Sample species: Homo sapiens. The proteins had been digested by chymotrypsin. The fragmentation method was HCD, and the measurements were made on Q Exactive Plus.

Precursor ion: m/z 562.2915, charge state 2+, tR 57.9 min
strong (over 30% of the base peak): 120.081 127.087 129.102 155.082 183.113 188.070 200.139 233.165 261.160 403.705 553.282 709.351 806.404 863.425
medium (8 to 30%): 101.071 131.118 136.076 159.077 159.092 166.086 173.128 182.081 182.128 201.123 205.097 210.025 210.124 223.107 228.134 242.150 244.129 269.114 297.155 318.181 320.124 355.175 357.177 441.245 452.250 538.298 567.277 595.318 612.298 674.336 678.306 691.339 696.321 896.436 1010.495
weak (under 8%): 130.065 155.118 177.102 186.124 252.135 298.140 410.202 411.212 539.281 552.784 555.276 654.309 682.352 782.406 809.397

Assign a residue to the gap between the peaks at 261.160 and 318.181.
That is a gap of 57.021, so it matches glycine (G) (residue mass 57.021).

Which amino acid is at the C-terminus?
That is tyrosine (Y).

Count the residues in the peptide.
The peptide has 11 residues.

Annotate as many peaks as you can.
* 233.165 = a(2)
* 709.351 = y(7)
* 120.081 = immonium F
* 863.425 = y(9)
* 403.705 = y(8)^2
* 127.087 = GP-CO internal
* 806.404 = y(8)
* 155.082 = GP internal
* 553.282 = precursor-H2O^2
* 261.160 = b(2)
* 182.081 = y(1)
* 318.181 = b(3)
* 205.097 = FG internal
* 538.298 = PPGTGK internal
* 136.076 = immonium Y
* 269.114 = y(2)
* 612.298 = y(6)
* 1010.495 = y(10)
* 441.245 = PGTGK internal
* 691.339 = y(7)-H2O
* 159.077 = GT internal
* 298.140 = y(6)-NH3^2
* 186.124 = GK internal
* 252.135 = GPP internal
* 177.102 = FG-CO internal
* 555.276 = y(5)
* 410.202 = PPGTG internal

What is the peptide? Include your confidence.
LFGPPGTGKSY - 99%

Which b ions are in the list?
b2 and b3.

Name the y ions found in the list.
y1, y2, y5, y6, y7, y8, y9 and y10.

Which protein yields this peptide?
Vacuolar protein sorting-associated protein 4A (VPS4A, Q9UN37), residues 165 to 175 (other genes whose proteins hold it: 1).